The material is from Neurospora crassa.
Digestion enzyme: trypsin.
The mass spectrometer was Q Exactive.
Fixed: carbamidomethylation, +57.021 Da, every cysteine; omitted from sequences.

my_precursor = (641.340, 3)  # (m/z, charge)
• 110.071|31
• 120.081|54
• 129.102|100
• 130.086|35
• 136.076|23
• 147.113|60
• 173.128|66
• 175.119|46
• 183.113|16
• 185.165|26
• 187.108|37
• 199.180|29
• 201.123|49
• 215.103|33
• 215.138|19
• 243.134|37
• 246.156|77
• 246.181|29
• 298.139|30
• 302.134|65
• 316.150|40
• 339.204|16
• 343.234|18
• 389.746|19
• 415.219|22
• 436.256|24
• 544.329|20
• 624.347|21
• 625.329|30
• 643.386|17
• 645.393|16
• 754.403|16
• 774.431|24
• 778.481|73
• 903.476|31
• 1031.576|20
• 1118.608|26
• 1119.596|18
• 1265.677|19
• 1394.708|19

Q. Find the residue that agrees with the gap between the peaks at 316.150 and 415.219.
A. Subtraction gives 99.069, which matches the residue mass of valine (V) (99.068).

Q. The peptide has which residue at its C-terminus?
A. It is lysine (K).

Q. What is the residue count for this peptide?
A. 17 residues.

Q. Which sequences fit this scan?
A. ISDVIEFSKEETANLVK 0.99

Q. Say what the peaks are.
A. F immonium (120.081), y1-H2O (129.102), y1-NH3 (130.086), y1 (147.113), a2 (173.128), b2-H2O (183.113), internal-DV-CO (187.108), b2 (201.123), internal-DV (215.103), internal-IE-CO (215.138), internal-IE (243.134), y2 (246.181), b3-H2O (298.139), internal-SDV (302.134), b3 (316.150), b4 (415.219), y6 (645.393), y13 2+ (754.403), y7 (774.431), y8 (903.476), y9 (1031.576), y10 (1118.608), y11 (1265.677), y12 (1394.708)

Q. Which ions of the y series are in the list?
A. y1, y2, y6, y7, y8, y9, y10, y11, y12 and y13.